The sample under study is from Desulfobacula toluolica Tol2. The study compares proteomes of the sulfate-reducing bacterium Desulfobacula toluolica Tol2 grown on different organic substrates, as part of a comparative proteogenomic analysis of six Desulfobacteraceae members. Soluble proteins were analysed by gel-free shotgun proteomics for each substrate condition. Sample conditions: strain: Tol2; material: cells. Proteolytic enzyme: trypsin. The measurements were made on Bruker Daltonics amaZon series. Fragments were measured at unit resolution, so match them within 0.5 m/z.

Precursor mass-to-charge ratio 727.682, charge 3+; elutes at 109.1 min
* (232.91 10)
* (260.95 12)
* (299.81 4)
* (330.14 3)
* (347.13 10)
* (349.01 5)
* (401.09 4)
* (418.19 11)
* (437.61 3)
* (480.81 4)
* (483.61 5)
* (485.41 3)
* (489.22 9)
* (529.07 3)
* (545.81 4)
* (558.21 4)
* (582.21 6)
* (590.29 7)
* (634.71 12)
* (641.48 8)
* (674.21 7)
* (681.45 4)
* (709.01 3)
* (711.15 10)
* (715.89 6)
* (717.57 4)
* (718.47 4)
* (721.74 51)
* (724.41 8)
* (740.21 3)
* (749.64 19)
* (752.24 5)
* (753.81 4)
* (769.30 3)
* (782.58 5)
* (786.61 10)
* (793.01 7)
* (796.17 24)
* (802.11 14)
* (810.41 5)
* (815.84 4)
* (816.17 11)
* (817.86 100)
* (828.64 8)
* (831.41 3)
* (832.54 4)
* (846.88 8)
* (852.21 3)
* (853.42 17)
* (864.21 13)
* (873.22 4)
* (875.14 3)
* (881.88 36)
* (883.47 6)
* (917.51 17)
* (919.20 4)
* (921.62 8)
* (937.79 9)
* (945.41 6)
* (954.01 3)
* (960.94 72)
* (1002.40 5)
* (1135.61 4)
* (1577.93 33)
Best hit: FISAGAGIEMDEEKLTAAATR - 0.99
PTMs: none
Elemental formula: C93H153N25O33S
Calculated mass: 2180.0783 Da
Intensity explained: 58%
Cleavages seen: 11 of 20
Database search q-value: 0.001
Neutral mass: 2180.024 Da
Peak labels: y3 = 347.13, y4 = 418.19, y6 = 590.29, y8 = 831.41, y14 = 1577.93, y15^2 = 817.86, y16^2 = 853.42, y17^2 = 881.88, y18^2 = 917.51, y19^2 = 960.94, b2 = 260.95, b15^2 = 796.17, b16^2 = 846.88, y5 or b10^2 = 489.22, p-H2O^3 = 721.74